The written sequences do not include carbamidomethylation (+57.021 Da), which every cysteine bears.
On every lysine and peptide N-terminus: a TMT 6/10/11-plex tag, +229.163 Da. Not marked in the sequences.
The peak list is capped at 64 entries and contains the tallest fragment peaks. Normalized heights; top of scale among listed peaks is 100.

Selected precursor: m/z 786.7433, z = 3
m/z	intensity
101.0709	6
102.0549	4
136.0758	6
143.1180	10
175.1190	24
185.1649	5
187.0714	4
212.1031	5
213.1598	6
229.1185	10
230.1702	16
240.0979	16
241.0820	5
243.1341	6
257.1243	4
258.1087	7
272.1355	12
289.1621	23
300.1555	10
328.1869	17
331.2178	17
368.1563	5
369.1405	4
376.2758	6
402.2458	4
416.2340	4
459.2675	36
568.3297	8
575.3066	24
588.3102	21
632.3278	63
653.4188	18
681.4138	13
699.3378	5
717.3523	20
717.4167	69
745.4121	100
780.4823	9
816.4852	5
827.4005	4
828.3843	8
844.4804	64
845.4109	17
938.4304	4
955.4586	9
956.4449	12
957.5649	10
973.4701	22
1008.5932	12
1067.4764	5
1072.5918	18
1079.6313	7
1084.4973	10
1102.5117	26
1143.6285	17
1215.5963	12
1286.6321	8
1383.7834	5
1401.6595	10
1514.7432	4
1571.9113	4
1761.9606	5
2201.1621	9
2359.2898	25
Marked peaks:
101.0709 imm. Q
102.0549 imm. E
175.1190 y1
185.1649 int. IV-CO
187.0714 int. DA
213.1598 int. IV
229.1185 int. LD
230.1702 tag ion
240.0979 int. EQ-H2O
243.1341 int. LE
257.1243 int. QQ
258.1087 int. EQ
272.1355 y2-NH3
289.1621 y2
300.1555 int. LDA
328.1869 int. VLD
331.2178 b1
402.2458 y3
459.2675 y4
568.3297 b4-CH4SO
575.3066 b3
588.3102 y5
632.3278 b4
681.4138 b5-CH4SO
699.3378 y6-H2O
717.3523 y6
717.4167 a5
745.4121 b5
780.4823 b6-CH4SO
816.4852 a6
827.4005 y7-H2O
828.3843 y7-NH3
844.4804 b6
845.4109 y7
955.4586 y8-H2O
956.4449 y8-NH3
957.5649 b7
973.4701 y8
1008.5932 b8-CH4SO
1072.5918 b8
1079.6313 b9-CH4SO
1084.4973 y9-H2O
1102.5117 y9
1143.6285 b9
1215.5963 y10
1286.6321 y11
1401.6595 y12
1514.7432 y13
Proposed peptide: TPM[Oxidation]GIVLDALEQQEEGINR (confident, 99%)
Mods: oxidation on M3
Monoisotopic mass: 2357.2100 Da
Intensity explained: 87%
Backbone bonds with an ion: 17 of 18
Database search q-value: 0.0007
Source protein: PRA1 family protein 3 (ARL6IP5, O75915)
Location: 160-178

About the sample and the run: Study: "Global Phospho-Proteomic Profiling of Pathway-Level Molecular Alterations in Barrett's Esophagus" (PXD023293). The sample was sourced from Homo sapiens. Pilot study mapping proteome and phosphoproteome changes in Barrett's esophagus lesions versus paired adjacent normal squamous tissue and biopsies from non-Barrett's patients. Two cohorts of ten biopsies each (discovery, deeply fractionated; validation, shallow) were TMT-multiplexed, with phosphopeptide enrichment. Recorded for this sample: material: esophageal biopsy; multiplexed: Barrett's esophagus, paired adjacent normal and non-Barrett's control biopsies. Proteolysis was carried out with trypsin. Tandem mass spectra were obtained on Q Exactive HF-X. Multiply charged fragments may be listed at their singly charged m/z, since the data were charge-deconvoluted.